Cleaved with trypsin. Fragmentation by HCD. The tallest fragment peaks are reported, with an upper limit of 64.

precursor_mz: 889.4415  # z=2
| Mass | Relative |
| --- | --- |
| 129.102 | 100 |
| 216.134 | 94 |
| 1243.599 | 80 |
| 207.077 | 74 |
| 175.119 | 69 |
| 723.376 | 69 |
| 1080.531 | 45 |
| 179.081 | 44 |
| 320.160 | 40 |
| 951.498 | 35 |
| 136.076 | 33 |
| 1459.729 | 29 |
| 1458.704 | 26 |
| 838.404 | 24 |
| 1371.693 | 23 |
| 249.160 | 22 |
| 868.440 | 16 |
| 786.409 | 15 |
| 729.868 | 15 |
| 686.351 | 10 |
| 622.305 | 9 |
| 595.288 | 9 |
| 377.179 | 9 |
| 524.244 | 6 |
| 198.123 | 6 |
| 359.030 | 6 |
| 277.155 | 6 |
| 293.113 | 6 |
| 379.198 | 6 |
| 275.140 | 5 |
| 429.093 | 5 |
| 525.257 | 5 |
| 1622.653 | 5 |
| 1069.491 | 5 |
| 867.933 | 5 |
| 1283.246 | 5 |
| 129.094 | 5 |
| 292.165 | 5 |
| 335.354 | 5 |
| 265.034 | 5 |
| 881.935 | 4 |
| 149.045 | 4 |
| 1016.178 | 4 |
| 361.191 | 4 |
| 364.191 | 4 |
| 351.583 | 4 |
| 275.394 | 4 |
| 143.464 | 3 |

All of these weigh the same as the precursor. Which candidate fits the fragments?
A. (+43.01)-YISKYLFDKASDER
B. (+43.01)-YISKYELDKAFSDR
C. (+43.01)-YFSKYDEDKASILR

The answer is B, (+43.01)-YISKYELDKAFSDR. Matched b and y fragment ions: 11 for A, 17 for B and 3 for C.

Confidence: near certain
Annotated peaks: 216.13 int SK, 1243.60 y10, 207.08 b1, 175.12 y1, 723.38 y6, 1080.53 y9, 179.08 a1, 320.16 b2, 951.50 y8, 136.08 imm Y, 1458.70 y12, 838.40 y7, 1371.69 y11, 786.41 y13++, 729.87 y12++, 686.35 y11++, 622.31 y10++, 595.29 y5, 377.18 y3, 524.24 y4, 198.12 int SK-H2O, 293.11 int YE, 379.20 a3, 292.17 a2